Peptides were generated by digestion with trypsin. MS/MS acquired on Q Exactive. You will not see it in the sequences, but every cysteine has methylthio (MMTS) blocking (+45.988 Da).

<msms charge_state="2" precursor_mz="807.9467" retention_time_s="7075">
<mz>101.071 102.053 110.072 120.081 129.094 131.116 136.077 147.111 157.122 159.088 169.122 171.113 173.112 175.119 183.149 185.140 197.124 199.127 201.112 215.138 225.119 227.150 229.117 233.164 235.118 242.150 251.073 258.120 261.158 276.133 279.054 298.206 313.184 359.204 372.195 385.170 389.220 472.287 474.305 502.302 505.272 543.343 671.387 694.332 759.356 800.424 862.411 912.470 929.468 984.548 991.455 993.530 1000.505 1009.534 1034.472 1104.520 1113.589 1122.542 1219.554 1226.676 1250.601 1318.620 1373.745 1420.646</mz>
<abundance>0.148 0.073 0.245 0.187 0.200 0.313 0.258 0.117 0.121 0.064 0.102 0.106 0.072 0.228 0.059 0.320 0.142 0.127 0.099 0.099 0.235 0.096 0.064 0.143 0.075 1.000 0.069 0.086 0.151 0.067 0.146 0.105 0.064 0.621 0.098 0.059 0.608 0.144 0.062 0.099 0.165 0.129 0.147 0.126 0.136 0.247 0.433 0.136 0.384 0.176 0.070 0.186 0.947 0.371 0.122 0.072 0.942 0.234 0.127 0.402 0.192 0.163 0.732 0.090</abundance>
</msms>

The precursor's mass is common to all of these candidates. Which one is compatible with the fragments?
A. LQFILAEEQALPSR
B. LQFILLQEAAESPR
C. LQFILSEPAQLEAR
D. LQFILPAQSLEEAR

A

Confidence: 99%
Explained peaks:
101.071: Imm-Q
120.081: Imm-F
175.119: y1
233.164: int. FI-CO
242.150: b2
261.158: int. FI
276.133: int. QF
313.184: int. QAL
359.204: y3
372.195: b3-NH3
389.220: b3
472.287: y4
474.305: a4
502.302: b4
671.387: y6
800.424: y7
929.468: y8
1000.505: y9
1113.589: y10
1226.676: y11
1373.745: y12